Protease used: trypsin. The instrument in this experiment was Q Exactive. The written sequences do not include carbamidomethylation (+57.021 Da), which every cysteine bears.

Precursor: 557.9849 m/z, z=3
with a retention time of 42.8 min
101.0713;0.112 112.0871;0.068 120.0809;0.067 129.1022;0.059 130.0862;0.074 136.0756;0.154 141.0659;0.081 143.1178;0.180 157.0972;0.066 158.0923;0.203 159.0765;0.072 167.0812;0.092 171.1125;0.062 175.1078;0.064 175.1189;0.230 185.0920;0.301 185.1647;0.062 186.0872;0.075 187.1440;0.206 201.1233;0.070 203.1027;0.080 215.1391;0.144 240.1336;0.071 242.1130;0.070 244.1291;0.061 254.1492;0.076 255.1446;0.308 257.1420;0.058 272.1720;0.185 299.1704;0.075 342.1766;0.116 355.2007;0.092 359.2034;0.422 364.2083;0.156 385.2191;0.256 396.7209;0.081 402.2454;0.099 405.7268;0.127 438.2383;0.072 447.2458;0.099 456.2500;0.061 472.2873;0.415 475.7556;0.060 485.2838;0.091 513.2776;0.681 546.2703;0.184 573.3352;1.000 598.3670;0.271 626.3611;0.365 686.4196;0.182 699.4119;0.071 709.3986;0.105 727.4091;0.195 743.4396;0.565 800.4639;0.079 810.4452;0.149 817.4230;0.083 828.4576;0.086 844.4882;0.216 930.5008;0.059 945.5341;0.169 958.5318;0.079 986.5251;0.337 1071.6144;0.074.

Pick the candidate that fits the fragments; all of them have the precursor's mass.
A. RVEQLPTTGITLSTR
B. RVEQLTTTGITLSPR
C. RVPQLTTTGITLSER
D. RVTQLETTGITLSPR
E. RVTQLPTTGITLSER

Best fit: B
b and y ions that find a matching peak: 5 for A, 17 for B, 1 for C, 15 for D and 3 for E.

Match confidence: 99%
Fragment ions:
mz,ion
101.0713,imm(Q)
112.0871,imm(R-NH3)
120.0809,b_2-NH3++
141.0659,int TG-H2O
143.1178,int GI-CO
157.0972,int SP-CO
158.0923,y_1-NH3+
159.0765,int TG
167.0812,int SP-H2O
171.1125,int GI
175.1078,int TT-CO
175.1189,y_1+
185.0920,int SP
187.1440,int LT-CO
201.1233,int LS
203.1027,int TT
215.1391,int LT
255.1446,y_2-NH3+
257.1420,b_4++
272.1720,y_2+
342.1766,y_3-NH3+
355.2007,b_6-H2O++
359.2034,y_3+
364.2083,b_6++
385.2191,b_3+
405.7268,b_7-H2O++
456.2500,b_8-H2O++
472.2873,y_4+
485.2838,a_4+
513.2776,b_4+
573.3352,y_5+
598.3670,a_5+
626.3611,b_5+
686.4196,y_6+
699.4119,a_6+
709.3986,b_6-H2O+
727.4091,b_6+
743.4396,y_7+
800.4639,a_7+
810.4452,b_7-H2O+
828.4576,b_7+
844.4882,y_8+
945.5341,y_9+
958.5318,a_9+
986.5251,b_9+